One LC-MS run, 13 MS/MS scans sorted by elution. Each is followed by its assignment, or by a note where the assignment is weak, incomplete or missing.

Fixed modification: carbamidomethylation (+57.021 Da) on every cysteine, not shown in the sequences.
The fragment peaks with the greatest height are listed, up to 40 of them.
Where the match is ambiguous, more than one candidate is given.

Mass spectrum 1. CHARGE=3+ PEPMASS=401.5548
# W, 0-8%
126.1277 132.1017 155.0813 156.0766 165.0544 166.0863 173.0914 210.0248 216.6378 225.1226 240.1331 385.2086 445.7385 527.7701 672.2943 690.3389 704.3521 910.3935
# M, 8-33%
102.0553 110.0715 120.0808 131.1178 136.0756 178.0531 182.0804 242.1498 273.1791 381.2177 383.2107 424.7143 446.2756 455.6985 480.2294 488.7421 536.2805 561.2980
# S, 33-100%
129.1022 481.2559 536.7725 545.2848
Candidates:
1) LQAETDRRTL (0.98)
Intensity explained: 48% | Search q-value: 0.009 | Precursor neutral mass: 1201.643 Da
Fragment matches:
- 132.1017: y1
- 273.1791: y4^2
- 381.2177: y6^2
- 445.7385: y7^2
- 481.2559: y8^2
- 545.2848: y9^2
- 242.1498: b2
- 536.2805: b9^2
- 536.7725: y9-17^2
- 225.1226: b2-17
- 527.7701: b9-17^2
- 102.0553: imm(E)

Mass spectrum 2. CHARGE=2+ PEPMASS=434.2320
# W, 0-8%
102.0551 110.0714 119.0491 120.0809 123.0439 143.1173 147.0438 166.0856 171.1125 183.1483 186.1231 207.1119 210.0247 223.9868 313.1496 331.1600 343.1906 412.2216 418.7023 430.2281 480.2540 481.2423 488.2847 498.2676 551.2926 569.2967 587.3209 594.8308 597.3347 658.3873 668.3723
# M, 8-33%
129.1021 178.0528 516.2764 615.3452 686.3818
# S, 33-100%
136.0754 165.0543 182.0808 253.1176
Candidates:
1) GKGSSVVAY (0.90)
Intensity explained: 67% | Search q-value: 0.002 | Precursor neutral mass: 866.449 Da
Fragment matches:
- 182.0808: y1
- 253.1176: y2
- 186.1231: b2
- 516.2764: b6
- 615.3452: b7
- 686.3818: b8
- 313.1496: b4-17
- 498.2676: b6-18
- 597.3347: b7-18
- 668.3723: b8-18
- 488.2847: a6
- 658.3873: a8
- 143.1173: internal-VA-28
- 171.1125: internal-VA
- 331.1600: internal-GSSV
- 136.0754: imm(Y)

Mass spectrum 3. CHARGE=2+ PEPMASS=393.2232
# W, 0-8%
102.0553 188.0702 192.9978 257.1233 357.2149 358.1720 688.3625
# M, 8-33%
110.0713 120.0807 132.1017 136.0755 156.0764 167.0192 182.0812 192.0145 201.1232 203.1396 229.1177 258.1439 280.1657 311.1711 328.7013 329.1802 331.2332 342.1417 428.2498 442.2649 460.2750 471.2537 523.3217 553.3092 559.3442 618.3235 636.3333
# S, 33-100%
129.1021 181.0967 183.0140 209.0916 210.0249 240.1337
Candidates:
1) EPVEKAL (0.99)
Intensity explained: 34% | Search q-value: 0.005 | Precursor neutral mass: 784.432 Da
Fragment matches:
- 132.1017: y1
- 203.1396: y2
- 331.2332: y3
- 460.2750: y4
- 559.3442: y5
- 328.7013: y6^2
- 442.2649: y4-18
- 209.0916: b2-18
- 636.3333: b6-18
- 102.0553: a1
- 311.1711: internal-EKA-18
- 329.1802: internal-EKA
- 357.2149: internal-VEK
- 428.2498: internal-VEKA

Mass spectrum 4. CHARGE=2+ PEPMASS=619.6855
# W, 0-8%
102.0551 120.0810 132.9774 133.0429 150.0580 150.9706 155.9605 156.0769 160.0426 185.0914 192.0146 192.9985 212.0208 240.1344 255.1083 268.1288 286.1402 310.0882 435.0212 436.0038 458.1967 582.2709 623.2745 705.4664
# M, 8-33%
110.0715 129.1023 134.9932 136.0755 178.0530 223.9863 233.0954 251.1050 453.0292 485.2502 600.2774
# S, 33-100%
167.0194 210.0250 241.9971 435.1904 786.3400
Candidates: unknown
Precursor neutral mass: 1237.356 Da

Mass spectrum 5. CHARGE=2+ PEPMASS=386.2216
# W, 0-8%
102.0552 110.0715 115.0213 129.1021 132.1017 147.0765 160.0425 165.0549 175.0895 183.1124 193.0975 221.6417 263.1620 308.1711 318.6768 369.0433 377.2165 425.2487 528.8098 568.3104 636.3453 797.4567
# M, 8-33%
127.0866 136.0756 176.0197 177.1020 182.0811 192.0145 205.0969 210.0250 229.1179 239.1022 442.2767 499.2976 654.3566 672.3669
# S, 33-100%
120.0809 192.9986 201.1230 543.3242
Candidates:
1) VETPRGL (0.85)
Intensity explained: 38% | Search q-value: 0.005 | Precursor neutral mass: 770.429 Da
Fragment matches:
- 132.1017: y1
- 442.2767: y4
- 221.6417: y4^2
- 543.3242: y5
- 672.3669: y6
- 229.1179: b2
- 425.2487: y4-17
- 263.1620: y5-18^2
- 654.3566: y6-18
- 201.1230: a2
- 377.2165: prec-18^2
- 102.0552: imm(E)

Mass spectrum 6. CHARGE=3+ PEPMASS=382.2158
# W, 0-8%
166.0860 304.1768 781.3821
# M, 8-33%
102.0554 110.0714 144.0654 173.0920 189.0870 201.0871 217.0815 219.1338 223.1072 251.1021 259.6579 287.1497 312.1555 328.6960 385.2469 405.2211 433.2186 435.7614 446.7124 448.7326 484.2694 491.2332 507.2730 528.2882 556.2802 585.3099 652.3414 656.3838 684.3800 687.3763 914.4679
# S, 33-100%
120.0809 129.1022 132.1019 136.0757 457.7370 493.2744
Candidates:
1) DTLKGDRAGVL (0.90)
Intensity explained: 27% | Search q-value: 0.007 | Precursor neutral mass: 1143.626 Da
Fragment matches:
- 132.1019: y1
- 687.3763: y7
- 217.0815: b2
- 914.4679: b9
- 457.7370: b9^2
- 507.2730: b10^2
- 312.1555: b3-18
- 448.7326: b9-18^2
- 189.0870: a2

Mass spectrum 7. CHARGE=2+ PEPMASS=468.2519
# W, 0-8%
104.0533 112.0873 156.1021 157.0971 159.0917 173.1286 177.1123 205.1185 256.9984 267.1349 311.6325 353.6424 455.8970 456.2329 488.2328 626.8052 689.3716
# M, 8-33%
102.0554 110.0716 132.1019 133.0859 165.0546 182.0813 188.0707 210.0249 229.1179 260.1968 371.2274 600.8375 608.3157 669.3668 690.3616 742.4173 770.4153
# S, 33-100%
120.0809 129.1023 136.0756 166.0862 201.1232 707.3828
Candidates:
1) DIVRANTF (0.80)
Precursor neutral mass: 934.489 Da
Fragment matches:
- 166.0862: y1
- 267.1349: y2
- 608.3157: y5
- 707.3828: y6
- 229.1179: b2
- 669.3668: b6
- 770.4153: b7
- 689.3716: y6-18
- 690.3616: y6-17
- 201.1232: a2
- 742.4173: a7
- 112.0873: imm(R-17)
- 120.0809: imm(F)

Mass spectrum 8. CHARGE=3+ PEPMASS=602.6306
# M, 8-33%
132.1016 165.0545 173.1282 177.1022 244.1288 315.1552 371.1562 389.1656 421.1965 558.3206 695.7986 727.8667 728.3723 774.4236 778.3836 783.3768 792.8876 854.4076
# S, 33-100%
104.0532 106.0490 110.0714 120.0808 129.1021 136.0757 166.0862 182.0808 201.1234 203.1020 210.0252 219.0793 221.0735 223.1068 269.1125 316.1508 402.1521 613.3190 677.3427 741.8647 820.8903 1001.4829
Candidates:
1) AREREQVQLDQETGF (0.90)
Intensity explained: 26% | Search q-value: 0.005 | Precursor neutral mass: 1804.870 Da
Fragment matches:
- 166.0862: y1
- 223.1068: y2
- 613.3190: b10^2
- 677.3427: b11^2
- 741.8647: b12^2
- 820.8903: b14^2
- 783.3768: b13-18^2
- 120.0808: imm(F)

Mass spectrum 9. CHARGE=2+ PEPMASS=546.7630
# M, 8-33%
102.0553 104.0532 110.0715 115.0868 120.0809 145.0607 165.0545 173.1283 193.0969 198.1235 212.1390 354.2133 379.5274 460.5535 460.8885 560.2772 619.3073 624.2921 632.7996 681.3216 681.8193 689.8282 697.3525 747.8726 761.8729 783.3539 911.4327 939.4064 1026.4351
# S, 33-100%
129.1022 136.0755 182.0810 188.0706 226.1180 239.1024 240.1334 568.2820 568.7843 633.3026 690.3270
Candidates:
1) KYFVQGMGY (0.55)
Precursor neutral mass: 1091.511 Da
Fragment matches:
- 182.0810: y1
- 239.1024: y2
- 911.4327: b8
- 104.0532: imm(M)
- 120.0809: imm(F)
- 136.0755: imm(Y)

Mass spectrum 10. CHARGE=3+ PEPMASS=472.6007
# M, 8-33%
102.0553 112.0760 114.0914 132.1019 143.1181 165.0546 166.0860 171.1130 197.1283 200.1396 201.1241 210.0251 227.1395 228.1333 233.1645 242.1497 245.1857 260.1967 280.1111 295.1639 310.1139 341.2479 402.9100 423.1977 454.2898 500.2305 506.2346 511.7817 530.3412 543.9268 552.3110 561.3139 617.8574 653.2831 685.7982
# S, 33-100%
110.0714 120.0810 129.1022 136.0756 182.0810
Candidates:
1) HGDLTEKLKVLY (0.98)
Intensity explained: 36% | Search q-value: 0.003 | Precursor neutral mass: 1414.780 Da
Fragment matches:
- 182.0810: y1
- 295.1639: y2
- 310.1139: b3
- 423.1977: b4
- 653.2831: b6
- 511.7817: b9^2
- 561.3139: b10^2
- 617.8574: b11^2
- 506.2346: b5-18
- 552.3110: b10-18^2
- 102.0553: imm(E)
- 110.0714: imm(H)
- 136.0756: imm(Y)

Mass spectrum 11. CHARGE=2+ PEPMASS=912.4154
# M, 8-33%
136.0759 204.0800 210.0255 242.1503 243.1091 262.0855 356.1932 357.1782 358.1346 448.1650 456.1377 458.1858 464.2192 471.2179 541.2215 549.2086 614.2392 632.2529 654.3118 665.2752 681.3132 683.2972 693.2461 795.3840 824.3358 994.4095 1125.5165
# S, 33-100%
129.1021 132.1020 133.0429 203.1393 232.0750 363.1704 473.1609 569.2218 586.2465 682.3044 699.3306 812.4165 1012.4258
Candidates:
1) LDDNQIITSSGDTTCAL (0.99)
Intensity explained: 71% | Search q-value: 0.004 | Precursor neutral mass: 1822.816 Da
Fragment matches:
- 132.1020: y1
- 203.1393: y2
- 363.1704: y3
- 464.2192: y4
- 1012.4258: y10
- 1125.5165: y11
- 458.1858: b4
- 586.2465: b5
- 699.3306: b6
- 812.4165: b7
- 994.4095: y10-18
- 569.2218: b5-17
- 682.3044: b6-17
- 795.3840: b7-17
- 204.0800: internal-CA-28
- 232.0750: internal-CA
- 242.1503: internal-QI
- 243.1091: internal-NQ
- 262.0855: internal-TC
- 356.1932: internal-NQI
- 358.1346: internal-DNQ
- 471.2179: internal-DNQI
- 473.1609: internal-DDNQ
- 133.0429: imm(C(cam))

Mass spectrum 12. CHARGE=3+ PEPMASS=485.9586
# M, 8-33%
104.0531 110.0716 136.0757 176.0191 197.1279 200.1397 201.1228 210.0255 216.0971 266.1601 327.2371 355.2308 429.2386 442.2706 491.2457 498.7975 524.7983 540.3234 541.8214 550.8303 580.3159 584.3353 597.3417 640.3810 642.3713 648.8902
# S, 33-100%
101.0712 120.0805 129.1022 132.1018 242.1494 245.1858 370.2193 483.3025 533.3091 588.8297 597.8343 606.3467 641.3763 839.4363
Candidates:
1) RNVLGTKNLSQIL (0.99)
Intensity explained: 57% | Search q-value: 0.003 | Precursor neutral mass: 1454.854 Da
Fragment matches:
- 132.1018: y1
- 245.1858: y2
- 370.2193: b3
- 483.3025: b4
- 540.3234: b5
- 641.3763: b6
- 498.7975: b9^2
- 606.3467: b11^2
- 355.2308: y3-18
- 442.2706: y4-18
- 533.3091: b10-18^2
- 597.3417: b11-18^2
- 597.8343: b11-17^2
- 201.1228: internal-LS
- 216.0971: internal-SQ
- 242.1494: internal-QI
- 101.0712: imm(Q)

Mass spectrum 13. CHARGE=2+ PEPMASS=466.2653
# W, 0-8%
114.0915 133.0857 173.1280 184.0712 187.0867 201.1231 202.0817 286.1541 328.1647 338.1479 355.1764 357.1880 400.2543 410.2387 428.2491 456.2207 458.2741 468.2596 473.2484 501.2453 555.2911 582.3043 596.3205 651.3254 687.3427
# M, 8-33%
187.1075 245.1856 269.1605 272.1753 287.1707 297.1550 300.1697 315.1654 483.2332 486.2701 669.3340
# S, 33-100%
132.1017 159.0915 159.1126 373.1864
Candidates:
1) SVWIGGSIL (0.95)
Intensity explained: 80% | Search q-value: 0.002 | Precursor neutral mass: 930.516 Da
Fragment matches:
- 132.1017: y1
- 245.1856: y2
- 187.1075: b2
- 373.1864: b3
- 486.2701: b4
- 687.3427: b7
- 114.0915: y1-18
- 428.2491: y5-18
- 355.1764: b3-18
- 468.2596: b4-18
- 582.3043: b6-18
- 669.3340: b7-18
- 159.1126: a2
- 458.2741: a4
- 173.1280: internal-SI-28
- 184.0712: internal-GGS-18
- 201.1231: internal-SI
- 202.0817: internal-GGS
- 272.1753: internal-WI-28
- 286.1541: internal-VW
- 300.1697: internal-WI
- 315.1654: internal-IGGS
- 159.0915: imm(W)

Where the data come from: The sample was obtained from Homo sapiens. Experimental condition: material: prefrontal cortex, sarkosyl-insoluble filament extract; clinical group: FTLD-TDP type C; extract: sarkosyl-insoluble, chymotrypsin digest; fraction: 1. The proteins underwent chymotrypsin digestion. MS/MS on Q Exactive Plus, fragmentation by HCD.